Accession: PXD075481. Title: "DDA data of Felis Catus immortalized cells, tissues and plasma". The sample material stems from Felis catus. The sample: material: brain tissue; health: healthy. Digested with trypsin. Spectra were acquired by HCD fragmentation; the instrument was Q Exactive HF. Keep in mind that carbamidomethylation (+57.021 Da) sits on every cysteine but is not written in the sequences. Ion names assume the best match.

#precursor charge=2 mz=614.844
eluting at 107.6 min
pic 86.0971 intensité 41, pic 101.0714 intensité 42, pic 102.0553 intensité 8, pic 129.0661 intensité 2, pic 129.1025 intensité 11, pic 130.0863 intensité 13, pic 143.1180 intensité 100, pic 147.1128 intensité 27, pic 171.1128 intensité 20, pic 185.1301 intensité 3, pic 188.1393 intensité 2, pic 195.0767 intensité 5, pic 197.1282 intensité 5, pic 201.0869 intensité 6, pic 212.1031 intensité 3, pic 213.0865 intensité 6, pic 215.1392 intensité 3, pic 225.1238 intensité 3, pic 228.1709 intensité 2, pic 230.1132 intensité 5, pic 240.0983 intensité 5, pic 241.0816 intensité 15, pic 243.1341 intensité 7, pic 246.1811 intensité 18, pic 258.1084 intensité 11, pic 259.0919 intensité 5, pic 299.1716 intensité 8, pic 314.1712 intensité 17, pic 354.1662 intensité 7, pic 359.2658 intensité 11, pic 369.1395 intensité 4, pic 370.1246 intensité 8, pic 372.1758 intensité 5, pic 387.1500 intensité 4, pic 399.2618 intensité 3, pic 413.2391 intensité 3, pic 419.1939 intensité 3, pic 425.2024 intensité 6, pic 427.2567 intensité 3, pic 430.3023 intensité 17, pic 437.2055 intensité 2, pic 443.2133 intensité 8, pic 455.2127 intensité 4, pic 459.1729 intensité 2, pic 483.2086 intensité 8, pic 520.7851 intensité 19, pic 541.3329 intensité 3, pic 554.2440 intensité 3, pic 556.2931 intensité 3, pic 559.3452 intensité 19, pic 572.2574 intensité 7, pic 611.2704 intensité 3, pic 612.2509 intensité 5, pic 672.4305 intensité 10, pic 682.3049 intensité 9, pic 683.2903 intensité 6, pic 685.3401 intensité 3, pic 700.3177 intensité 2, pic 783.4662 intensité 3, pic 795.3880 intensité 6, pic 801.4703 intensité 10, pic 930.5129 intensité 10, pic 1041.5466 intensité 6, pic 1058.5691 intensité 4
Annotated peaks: 86.0971 = imm. L/I, 101.0714 = imm. Q, 102.0553 = imm. E, 129.1025 = y1-H2O, 130.0863 = y1-NH3, 143.1180 = a2, 147.1128 = y1, 171.1128 = b2, 185.1301 = int AL, 201.0869 = int EA, 215.1392 = int EI-CO, 225.1238 = int EI-H2O, 228.1709 = y2-H2O, 230.1132 = int QE-CO, 240.0983 = int QE-H2O, 241.0816 = int EE-H2O, 243.1341 = int EI, 246.1811 = y2, 258.1084 = int QE, 259.0919 = int EE, 299.1716 = b3, 314.1712 = int IEA, 354.1662 = int EEI-H2O, 359.2658 = y3, 369.1395 = int QEE-H2O, 372.1758 = int EEI, 387.1500 = int QEE, 413.2391 = int EALV, 427.2567 = int IEAL, 430.3023 = y4, 443.2133 = int EIEA, 520.7851 = y9-H2O(2+), 541.3329 = y5-H2O, 559.3452 = y5, 672.4305 = y6, 783.4662 = y7-H2O, 801.4703 = y7, 930.5129 = y8, 1041.5466 = y9-NH3, 1058.5691 = y9
Plausible peptides:
1) GIQEEIEALVK (prob. 99%)
Molecular formula: C54H93N13O19 | Calculated mass: 1227.6711 Da | Explained intensity: 83% | Source protein: Dihydropyrimidinase-related protein 2 (DPYSL2, A0ABI7XY36) | Organism: Felis catus | Observed mass: 1227.673 Da | Order not fixed by the main ion series: G1-I2